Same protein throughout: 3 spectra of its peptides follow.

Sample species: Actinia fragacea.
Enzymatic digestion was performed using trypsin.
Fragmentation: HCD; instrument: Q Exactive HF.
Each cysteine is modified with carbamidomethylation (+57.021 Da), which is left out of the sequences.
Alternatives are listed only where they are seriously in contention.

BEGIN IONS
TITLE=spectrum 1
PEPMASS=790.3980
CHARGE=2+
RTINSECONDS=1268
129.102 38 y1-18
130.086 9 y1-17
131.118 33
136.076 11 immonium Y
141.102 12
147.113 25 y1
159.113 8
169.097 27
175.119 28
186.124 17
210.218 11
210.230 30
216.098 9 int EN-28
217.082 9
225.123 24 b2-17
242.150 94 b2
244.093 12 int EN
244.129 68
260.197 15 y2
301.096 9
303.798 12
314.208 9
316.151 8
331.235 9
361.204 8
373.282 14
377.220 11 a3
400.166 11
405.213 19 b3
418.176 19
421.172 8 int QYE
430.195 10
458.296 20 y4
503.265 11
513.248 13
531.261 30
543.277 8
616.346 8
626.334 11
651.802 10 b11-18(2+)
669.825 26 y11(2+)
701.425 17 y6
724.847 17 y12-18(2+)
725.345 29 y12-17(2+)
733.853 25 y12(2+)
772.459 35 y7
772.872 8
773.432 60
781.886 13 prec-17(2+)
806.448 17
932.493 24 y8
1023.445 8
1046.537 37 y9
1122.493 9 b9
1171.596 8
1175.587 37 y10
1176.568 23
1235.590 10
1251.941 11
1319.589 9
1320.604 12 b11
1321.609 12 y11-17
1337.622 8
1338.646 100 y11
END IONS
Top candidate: IQYENCASRPTIK
Estimated confidence: 0.99
Runners-up: -

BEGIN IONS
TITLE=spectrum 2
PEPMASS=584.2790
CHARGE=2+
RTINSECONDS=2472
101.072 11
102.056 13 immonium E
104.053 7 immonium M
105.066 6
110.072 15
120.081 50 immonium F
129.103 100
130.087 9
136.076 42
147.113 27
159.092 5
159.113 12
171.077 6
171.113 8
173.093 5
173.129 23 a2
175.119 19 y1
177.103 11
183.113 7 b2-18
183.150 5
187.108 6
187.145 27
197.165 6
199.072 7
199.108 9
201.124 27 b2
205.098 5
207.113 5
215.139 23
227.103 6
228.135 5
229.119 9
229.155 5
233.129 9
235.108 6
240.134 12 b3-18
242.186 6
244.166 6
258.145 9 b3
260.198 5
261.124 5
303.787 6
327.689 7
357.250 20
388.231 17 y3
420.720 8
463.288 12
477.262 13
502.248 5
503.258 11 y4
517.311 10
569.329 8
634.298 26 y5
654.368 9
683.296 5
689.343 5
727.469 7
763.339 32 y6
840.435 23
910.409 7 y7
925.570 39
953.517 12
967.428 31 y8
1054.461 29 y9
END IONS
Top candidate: LSGFEMDVNR
Estimated confidence: 0.99
Runners-up: -

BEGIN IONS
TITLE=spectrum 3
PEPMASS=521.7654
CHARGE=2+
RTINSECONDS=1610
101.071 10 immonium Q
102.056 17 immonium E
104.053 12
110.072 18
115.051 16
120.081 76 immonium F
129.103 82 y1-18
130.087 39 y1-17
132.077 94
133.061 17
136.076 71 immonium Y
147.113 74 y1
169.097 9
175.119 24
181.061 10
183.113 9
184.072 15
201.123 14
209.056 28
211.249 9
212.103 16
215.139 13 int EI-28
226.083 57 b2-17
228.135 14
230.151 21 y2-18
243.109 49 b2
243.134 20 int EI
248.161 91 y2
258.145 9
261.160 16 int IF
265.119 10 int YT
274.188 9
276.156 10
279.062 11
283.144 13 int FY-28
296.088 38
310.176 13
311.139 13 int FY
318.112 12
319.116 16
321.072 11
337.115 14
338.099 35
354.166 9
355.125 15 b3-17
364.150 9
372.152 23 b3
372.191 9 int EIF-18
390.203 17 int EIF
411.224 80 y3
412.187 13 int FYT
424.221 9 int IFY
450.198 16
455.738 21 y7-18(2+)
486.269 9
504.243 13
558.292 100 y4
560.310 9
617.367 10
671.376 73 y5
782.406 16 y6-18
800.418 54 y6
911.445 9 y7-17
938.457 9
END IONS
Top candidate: NQEIFYTK
Estimated confidence: 0.99
Runners-up: -

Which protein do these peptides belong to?
Vitellogenin-1-like isoform X1 (LOC116292966, A0A6P8HU09, Actinia tenebrosa).

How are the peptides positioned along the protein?
IQYENCASRPTIK (198-210), LSGFEMDVNR (676-685), NQEIFYTK (820-827).

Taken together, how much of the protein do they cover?
31 of the 1458 residues, or 2%.